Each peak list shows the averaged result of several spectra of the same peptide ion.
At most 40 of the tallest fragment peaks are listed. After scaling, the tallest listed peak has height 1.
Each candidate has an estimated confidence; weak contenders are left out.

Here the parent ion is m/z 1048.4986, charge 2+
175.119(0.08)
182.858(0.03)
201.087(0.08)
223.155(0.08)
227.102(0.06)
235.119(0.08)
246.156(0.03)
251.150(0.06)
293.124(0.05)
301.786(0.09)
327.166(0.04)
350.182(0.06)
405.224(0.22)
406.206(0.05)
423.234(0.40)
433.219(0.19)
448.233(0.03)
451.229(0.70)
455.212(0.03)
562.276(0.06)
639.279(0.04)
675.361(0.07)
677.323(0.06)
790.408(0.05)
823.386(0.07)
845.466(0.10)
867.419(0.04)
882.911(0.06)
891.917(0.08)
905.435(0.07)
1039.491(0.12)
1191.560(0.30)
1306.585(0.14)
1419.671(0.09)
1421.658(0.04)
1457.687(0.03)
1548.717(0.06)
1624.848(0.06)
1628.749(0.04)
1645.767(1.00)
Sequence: EALHPEIDGC(+57.02)EGILNAMAR, 99%
Mods: carbamidomethylation on C10
Monoisotopic mass: 2094.9827 Da
From protein: D-mannonate oxidoreductase (uxuB, P39160)
Residues: 99-117
Species: Escherichia coli
Assignments: 175.119 is y1, 201.087 is b2, 223.155 is LH-CO internal, 227.102 is PE internal, 235.119 is HP internal, 246.156 is y2, 251.150 is LH internal, 423.234 is a4, 433.219 is b4-H2O, 448.233 is y4, 451.229 is b4, 455.212 is PEID internal, 562.276 is y5, 675.361 is y6, 677.323 is b6, 790.408 is b7, 823.386 is y15++, 845.466 is y8, 882.911 is y16-H2O++, 891.917 is y16++, 905.435 is b8, 1039.491 is precursor-H2O++, 1191.560 is y11, 1306.585 is y12, 1419.671 is y13, 1548.717 is y14, 1628.749 is y15-NH3, 1645.767 is y15

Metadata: Source organism: Escherichia coli. Ions fragmented via HCD.